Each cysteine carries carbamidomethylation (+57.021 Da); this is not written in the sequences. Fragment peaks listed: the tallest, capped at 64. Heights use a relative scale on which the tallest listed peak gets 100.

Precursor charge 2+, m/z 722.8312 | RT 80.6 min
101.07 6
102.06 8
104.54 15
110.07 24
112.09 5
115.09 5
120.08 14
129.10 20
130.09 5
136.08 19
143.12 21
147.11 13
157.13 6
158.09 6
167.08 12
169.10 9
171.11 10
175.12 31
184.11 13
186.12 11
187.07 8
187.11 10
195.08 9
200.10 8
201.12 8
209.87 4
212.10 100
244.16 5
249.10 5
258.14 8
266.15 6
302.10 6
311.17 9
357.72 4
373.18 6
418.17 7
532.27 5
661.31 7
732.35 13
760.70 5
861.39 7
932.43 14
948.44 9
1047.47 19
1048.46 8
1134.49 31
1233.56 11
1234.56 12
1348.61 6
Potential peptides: {"PNVSDAEAEEVER": "high, 99%"}
Modified residues: none
Formula: C58H93N17O26
Theoretical neutral mass: 1443.6478 Da
Mass error: +0.1 ppm
Cleavages seen: 9 of 12
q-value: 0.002
Source protein: Dihydroxy-acid dehydratase 1 (ilvD1, Q7WQA2)
Location: 177-189
Protein's organism: Bordetella bronchiseptica
Precursor neutral mass: 1443.648 Da
Order not fixed by the main ion series: P1-N2, E10-E12
Peak labels:
- immonium E, 102.06
- immonium R-NH3, 112.09
- y1-NH3, 158.09
- internal VS-H2O, 169.10
- y1, 175.12
- a2, 184.11
- internal DA, 187.07
- internal VS, 187.11
- b2-NH3, 195.08
- b2, 212.10
- b3, 311.17
- internal VSDA, 373.18
- y4, 532.27
- y5, 661.31
- y6, 732.35
- y7, 861.39
- y8, 932.43
- y9, 1047.47
- y10, 1134.49
- y11, 1233.56
- y11+i, 1234.56

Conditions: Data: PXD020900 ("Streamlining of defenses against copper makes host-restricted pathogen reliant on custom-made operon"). organism=Bordetella bronchiseptica. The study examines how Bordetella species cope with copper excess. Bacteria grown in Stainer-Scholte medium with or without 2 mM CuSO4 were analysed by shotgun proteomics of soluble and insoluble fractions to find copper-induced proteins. The sample: material: cells; medium: Stainer-Scholte medium. Proteolysis was carried out with trypsin. Which instrument? Q Exactive.